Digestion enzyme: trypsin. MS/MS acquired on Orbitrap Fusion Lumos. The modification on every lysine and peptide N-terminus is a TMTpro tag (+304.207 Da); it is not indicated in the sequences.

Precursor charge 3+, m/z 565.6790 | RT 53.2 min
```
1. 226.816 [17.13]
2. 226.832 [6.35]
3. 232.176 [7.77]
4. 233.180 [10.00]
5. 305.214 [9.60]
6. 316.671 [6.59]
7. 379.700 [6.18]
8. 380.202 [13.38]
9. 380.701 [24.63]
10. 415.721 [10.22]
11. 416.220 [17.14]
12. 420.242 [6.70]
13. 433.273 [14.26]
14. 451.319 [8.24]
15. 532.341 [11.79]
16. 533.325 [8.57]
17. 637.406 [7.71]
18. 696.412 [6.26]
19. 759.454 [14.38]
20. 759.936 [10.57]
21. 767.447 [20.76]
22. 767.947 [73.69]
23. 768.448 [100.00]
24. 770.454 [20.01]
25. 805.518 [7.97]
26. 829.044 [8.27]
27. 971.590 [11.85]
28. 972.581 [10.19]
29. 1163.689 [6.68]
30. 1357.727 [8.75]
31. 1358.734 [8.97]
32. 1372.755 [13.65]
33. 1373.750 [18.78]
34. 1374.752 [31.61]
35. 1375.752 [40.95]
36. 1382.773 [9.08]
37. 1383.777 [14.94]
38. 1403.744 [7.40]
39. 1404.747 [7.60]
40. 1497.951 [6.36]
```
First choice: QVLNMPTKR
Confidence in the match: high
Formula: C62[13C]14H133N17[15N]4O19S
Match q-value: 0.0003
Neutral mass: 1694.015 Da
Peak identities:
805.518 → y4
1163.689 → y7
433.273 → b1
532.341 → b2
305.214 → whole tag